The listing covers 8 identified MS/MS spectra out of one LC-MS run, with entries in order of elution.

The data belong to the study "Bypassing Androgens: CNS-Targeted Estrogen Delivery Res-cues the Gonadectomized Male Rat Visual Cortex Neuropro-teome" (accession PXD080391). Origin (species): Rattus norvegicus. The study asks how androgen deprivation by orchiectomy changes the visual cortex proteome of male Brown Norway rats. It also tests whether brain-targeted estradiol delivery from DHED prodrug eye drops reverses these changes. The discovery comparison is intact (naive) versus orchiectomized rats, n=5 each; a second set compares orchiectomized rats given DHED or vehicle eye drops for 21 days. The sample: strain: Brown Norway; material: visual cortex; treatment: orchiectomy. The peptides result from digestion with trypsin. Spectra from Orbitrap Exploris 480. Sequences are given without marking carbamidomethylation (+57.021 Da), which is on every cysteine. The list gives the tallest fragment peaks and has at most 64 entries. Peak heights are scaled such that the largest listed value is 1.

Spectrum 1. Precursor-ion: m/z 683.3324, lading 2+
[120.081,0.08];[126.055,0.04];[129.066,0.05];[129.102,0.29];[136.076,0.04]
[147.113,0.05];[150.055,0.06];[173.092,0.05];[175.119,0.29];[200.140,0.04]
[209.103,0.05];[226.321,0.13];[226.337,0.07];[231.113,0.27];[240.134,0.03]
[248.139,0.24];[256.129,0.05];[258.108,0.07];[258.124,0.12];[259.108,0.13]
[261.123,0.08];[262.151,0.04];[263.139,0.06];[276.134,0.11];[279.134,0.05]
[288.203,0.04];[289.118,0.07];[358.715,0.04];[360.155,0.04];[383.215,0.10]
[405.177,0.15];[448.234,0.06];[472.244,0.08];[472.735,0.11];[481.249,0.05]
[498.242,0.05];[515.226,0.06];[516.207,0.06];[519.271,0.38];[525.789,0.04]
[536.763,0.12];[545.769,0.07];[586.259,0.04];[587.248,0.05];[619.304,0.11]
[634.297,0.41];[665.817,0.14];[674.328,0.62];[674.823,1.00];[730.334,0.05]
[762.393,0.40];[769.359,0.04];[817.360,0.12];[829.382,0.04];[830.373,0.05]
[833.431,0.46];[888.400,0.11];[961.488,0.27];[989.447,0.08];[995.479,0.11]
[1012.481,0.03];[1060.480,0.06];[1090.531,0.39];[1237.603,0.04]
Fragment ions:
120.081: imm. F
175.119: y1
200.140: int AK
248.139: a2
258.108: int EQ
258.124: b2-H2O
259.108: b2-NH3
276.134: b2
288.203: y2
405.177: b3
448.234: y3
472.244: y8-H2O(2+)
472.735: y8-NH3(2+)
481.249: y8(2+)
515.226: b4-H2O
516.207: b4-NH3
519.271: y4
536.763: y9-H2O(2+)
545.769: y9(2+)
586.259: b5-H2O
587.248: b5-NH3
619.304: y10(2+)
634.297: y5
674.328: parent-H2O(2+)
674.823: parent-NH3(2+)
762.393: y6
829.382: b7-H2O
830.373: b7-NH3
833.431: y7
961.488: y8
1090.531: y9
1237.603: y10
Proposed sequence: QFEQAKDACLR (prob. 99%)
Precursor error: -0.3 ppm
Share of listed intensity explained: 71%
Precursor neutral mass: 1364.650 Da
Residues whose order the peaks leave open: none

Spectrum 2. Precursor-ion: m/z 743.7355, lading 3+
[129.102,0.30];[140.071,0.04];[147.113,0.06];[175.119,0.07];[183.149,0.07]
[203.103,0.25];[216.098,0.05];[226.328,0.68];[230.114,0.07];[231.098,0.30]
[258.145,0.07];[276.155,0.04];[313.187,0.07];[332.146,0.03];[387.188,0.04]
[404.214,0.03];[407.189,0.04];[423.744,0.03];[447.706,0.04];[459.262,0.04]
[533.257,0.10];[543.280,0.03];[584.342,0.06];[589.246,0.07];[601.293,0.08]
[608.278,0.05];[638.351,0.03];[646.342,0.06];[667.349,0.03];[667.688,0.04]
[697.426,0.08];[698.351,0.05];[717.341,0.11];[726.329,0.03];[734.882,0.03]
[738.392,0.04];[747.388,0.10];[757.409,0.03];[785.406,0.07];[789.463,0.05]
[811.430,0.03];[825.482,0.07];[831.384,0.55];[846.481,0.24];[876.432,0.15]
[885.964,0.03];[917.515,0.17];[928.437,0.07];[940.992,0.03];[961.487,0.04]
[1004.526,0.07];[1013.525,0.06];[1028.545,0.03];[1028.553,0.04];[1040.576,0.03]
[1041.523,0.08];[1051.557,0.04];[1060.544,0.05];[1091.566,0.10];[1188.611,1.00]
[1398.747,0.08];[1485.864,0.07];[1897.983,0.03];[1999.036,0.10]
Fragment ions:
175.119: y1
423.744: y8(2+)
459.262: y9(2+)
584.342: b6
697.426: b7
789.463: y7
825.482: b8
846.481: y8
917.515: y9
1028.545: y10-NH3
1040.576: b10
Proposed sequence: KAAAELLQSQGSQAGGSQTLKR (prob. 90%)
Precursor error: -1.2 ppm
Share of listed intensity explained: 13%
Protein's organism: Rattus norvegicus
Precursor neutral mass: 2228.185 Da
Residues whose order the peaks leave open: K1-L6, S9-Q10, G11-Q13, G16-K21

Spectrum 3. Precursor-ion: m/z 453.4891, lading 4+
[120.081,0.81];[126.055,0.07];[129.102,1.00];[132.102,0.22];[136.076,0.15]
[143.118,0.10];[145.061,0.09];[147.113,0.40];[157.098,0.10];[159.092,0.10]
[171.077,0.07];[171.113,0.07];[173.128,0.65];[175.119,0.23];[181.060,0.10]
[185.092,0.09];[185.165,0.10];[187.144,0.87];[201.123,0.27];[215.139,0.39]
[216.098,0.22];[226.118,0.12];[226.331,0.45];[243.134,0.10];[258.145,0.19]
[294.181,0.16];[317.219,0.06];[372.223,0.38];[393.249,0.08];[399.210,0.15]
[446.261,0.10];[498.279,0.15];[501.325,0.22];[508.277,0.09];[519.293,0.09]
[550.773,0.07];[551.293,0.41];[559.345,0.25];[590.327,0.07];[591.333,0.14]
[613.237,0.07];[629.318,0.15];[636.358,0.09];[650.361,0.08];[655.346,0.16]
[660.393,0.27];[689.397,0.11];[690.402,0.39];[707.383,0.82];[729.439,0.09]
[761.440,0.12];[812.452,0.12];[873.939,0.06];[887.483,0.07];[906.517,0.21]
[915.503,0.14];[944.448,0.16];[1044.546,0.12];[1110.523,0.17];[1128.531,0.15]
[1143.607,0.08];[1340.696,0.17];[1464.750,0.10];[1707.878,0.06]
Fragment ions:
120.081: imm. F
129.102: y1-H2O
147.113: y1
216.098: b2
294.181: y2
393.249: y3
508.277: y4
655.346: y5
1464.750: y12-H2O
Proposed sequence: SQLEEKANQKFDVFK (prob. 90%)
Precursor error: +0.7 ppm
Share of listed intensity explained: 23%
Protein's organism: Rattus norvegicus
Precursor neutral mass: 1809.927 Da
Residues whose order the peaks leave open: S1-Q2, L3-K10
Another precursor seems to contribute: SLGVGFATR, 2+, precursor 454.25. Ions: y1 175.119, b2 201.123, b3 258.145, y5 551.293, y6 650.361, y7 707.383

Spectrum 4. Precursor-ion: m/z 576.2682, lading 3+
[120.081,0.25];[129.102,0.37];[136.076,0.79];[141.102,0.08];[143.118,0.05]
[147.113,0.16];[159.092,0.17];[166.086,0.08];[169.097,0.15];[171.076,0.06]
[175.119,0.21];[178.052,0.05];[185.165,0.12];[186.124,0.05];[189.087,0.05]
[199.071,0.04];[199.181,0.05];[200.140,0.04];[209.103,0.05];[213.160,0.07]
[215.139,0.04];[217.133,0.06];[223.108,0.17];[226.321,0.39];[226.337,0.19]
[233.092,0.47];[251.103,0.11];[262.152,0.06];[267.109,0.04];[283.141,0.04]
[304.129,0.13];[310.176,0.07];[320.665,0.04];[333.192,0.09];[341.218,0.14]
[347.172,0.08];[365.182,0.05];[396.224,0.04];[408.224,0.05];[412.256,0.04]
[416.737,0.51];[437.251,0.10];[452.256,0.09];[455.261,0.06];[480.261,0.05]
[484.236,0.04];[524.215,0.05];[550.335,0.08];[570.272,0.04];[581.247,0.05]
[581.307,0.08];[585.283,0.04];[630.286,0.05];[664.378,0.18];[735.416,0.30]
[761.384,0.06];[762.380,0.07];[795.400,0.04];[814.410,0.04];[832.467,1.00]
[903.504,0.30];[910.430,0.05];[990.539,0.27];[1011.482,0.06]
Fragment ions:
120.081: imm. F
129.102: y1-H2O
147.113: y1
159.092: imm. W
333.192: y2
347.172: b3
480.261: y3
484.236: b4
524.215: b9(2+)
570.272: parent-H2O(3+)
581.307: y4
585.283: b5
795.400: y6
910.430: y7
1011.482: y8
Proposed sequence: M(ox)KAHTMTDDVTFWK (prob. 85%)
Precursor error: -1.6 ppm
Share of listed intensity explained: 18%
Protein's organism: Rattus norvegicus
Precursor neutral mass: 1725.783 Da
Residues whose order the peaks leave open: M1-A3

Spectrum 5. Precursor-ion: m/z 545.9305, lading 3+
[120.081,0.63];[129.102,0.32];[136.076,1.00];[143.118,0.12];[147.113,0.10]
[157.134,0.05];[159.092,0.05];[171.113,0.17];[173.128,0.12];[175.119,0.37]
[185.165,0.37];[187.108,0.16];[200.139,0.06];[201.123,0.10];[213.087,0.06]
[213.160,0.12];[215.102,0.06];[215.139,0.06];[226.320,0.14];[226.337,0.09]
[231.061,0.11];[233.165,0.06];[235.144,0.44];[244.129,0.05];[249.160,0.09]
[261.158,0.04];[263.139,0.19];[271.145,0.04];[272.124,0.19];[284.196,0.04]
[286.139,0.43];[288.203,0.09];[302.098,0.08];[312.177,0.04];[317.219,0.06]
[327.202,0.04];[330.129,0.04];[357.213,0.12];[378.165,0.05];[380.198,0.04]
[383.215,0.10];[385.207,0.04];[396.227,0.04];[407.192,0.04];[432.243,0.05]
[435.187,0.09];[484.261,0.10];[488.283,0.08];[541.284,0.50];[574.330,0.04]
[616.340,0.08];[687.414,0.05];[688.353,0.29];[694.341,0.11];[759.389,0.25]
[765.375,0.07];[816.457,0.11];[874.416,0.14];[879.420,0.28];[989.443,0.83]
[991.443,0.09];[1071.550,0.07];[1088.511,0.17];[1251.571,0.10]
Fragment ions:
173.128: a2
175.119: y1
201.123: b2
288.203: y2
380.198: b7(2+)
759.389: b7
874.416: b8
989.443: b9
Proposed sequence: SLESDVKDDTSGNLR (prob. 90%)
Precursor error: -3.1 ppm
Share of listed intensity explained: 19%
Precursor neutral mass: 1634.770 Da
Residues whose order the peaks leave open: S1-L2, E3-K7, T10-N13
Another precursor seems to contribute: LGDVYVNDAFGTAHR, 3+, precursor 545.60. Ions: b2 171.113, b3 286.139, y2 312.177, y3 383.215, b4 385.207, y4 484.261, y5 541.284, y6 688.353

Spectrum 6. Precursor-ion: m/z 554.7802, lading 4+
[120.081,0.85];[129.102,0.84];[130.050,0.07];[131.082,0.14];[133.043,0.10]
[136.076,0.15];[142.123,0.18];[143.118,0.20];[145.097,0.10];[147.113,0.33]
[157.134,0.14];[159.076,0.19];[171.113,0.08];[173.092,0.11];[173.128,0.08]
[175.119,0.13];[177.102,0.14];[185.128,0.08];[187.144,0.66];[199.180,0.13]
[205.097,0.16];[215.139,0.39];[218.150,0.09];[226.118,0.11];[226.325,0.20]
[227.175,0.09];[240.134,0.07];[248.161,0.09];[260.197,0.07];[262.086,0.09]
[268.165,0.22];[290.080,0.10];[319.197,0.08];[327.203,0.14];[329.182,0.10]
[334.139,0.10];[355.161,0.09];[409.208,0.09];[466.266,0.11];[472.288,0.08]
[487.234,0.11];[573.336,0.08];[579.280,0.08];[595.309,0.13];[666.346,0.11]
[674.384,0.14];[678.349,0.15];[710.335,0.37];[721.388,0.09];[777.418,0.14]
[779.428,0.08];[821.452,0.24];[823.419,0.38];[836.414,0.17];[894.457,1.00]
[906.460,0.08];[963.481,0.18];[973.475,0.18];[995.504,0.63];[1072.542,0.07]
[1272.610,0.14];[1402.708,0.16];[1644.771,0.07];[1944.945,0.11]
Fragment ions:
120.081: imm. F
129.102: y1-H2O
131.082: a2
136.076: imm. Y
147.113: y1
159.076: b2
218.150: y2
334.139: int GFE
721.388: y7
836.414: y8
973.475: y9
1072.542: y10
1944.945: y18
Proposed sequence: TGISEGHTVYVVHDGFEGLAK (prob. 90%)
Precursor error: +0.3 ppm
Share of listed intensity explained: 27%
Protein's organism: Rattus norvegicus
Precursor neutral mass: 2215.092 Da
Residues whose order the peaks leave open: T1-G2, S4-V11, G15-L19
Another precursor seems to contribute: ITALDEFATK, 2+, precursor 554.80. Ions: b2 215.139, y2 248.161, y3 319.197, y4 466.266, y5 595.309, y6 710.335, y7 823.419, y8 894.457, y9 995.504

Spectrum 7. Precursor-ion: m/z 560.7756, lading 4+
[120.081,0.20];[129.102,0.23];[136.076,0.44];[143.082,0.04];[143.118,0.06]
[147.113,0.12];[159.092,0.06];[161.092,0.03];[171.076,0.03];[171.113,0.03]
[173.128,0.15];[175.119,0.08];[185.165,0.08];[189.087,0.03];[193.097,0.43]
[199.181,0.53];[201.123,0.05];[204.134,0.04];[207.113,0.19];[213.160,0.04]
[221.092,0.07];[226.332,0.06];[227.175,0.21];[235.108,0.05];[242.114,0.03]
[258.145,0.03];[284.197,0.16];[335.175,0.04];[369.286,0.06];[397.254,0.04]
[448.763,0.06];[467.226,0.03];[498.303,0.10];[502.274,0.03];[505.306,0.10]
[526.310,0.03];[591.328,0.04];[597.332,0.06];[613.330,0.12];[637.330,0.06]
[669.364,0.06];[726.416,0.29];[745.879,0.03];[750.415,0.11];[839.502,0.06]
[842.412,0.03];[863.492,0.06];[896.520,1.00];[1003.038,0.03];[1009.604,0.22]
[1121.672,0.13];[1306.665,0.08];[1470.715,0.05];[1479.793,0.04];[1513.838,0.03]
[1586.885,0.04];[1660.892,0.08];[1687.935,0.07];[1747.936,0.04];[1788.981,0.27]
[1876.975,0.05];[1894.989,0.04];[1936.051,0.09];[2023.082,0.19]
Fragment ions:
159.092: imm. W
161.092: a2
171.076: b2-H2O
175.119: y1
189.087: b2
242.114: b3-H2O
526.310: y4
863.492: y7
1306.665: y10
Proposed sequence: STAMEETAIWEQHTVTLHR (prob. 90%)
Precursor error: +1.8 ppm
Share of listed intensity explained: 6%
Protein's organism: Rattus norvegicus
Precursor neutral mass: 2239.073 Da
Residues whose order the peaks leave open: S1-T2, A3-I9, W10-Q12, H13-V15, T16-H18

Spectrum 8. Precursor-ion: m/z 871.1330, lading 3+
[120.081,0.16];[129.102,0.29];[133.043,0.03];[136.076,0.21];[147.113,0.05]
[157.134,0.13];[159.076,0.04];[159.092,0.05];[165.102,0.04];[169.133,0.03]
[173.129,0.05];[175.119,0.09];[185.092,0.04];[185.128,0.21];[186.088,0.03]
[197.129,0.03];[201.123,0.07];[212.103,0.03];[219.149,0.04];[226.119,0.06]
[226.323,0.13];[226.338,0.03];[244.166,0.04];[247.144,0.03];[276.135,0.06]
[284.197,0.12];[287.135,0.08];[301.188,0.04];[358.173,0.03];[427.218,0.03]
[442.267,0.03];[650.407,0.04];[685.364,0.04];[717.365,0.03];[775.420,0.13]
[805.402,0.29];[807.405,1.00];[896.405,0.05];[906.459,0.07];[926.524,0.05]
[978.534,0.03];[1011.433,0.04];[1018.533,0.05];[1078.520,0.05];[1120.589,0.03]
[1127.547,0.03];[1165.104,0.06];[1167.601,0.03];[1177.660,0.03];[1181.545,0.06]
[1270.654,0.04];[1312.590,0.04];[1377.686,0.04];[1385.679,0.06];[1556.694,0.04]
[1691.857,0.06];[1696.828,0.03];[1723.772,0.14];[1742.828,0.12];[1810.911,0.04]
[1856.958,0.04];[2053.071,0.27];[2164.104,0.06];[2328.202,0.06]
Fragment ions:
120.081: imm. F
129.102: y1-H2O
147.113: y1
157.134: a2
185.128: b2
244.166: y2
284.197: b3
427.218: int PVTE
650.407: y5
926.524: y7
1018.533: y17-NH3(2+)
1270.654: y10
1385.679: y11
1856.958: y15
2053.071: y17
2164.104: y18-NH3
2328.202: y19
Proposed sequence: ALVFQPVTELKDQTDFEHRIPK (prob. 90%)
Precursor error: -1.3 ppm
Share of listed intensity explained: 31%
Protein's organism: Rattus norvegicus
Precursor neutral mass: 2610.377 Da
Residues whose order the peaks leave open: A1-L2, F4-Q5, P6-V7, T8-K11, Q13-D15, F16-E17, H18-I20